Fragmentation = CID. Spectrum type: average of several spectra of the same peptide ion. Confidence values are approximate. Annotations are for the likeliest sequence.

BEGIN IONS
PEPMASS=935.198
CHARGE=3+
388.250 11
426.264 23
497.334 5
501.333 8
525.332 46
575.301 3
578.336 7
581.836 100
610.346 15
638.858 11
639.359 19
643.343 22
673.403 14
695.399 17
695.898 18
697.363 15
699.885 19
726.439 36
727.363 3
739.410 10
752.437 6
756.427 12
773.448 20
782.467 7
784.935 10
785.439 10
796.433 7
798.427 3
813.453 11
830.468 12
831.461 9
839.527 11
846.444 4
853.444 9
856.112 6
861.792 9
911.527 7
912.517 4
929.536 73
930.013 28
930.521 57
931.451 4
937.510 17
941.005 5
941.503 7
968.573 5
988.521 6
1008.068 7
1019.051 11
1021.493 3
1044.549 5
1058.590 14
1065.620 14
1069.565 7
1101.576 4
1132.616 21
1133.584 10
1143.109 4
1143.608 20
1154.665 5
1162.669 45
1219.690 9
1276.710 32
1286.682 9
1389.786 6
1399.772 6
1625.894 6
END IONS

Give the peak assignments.
| m/z | ion |
|---|---|
| 581.836 | y11 2+ |
| 929.536 | b9 |
| 525.332 | b5 |
| 1162.669 | y11 |
| 726.439 | y7 |
| 1276.710 | y13 |
| 426.264 | b4 |
| 773.448 | b7 |
| 695.898 | y14 2+ 13C |
| 695.399 | y14 2+ |
| 610.346 | y12 2+ |
| 1065.620 | y10 |
| 756.427 | b7-NH3 |
| 830.468 | b8 |
| 839.527 | y8 |
| 813.453 | b8-NH3 |
| 388.250 | y3 |
| 638.858 | y13 2+ |
| 831.461 | b8 13C |
| 1219.690 | y12 |
| 501.333 | y4 |
| 911.527 | b9-H2O |
| 1389.786 | y14 |
| 497.334 | a5 |
| 968.573 | y9 |
| 912.517 | b9-NH3 |

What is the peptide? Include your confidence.
LIQAVFTGVPAGM[Oxidation]LLGGPPELPAGLLQK - very high, 99%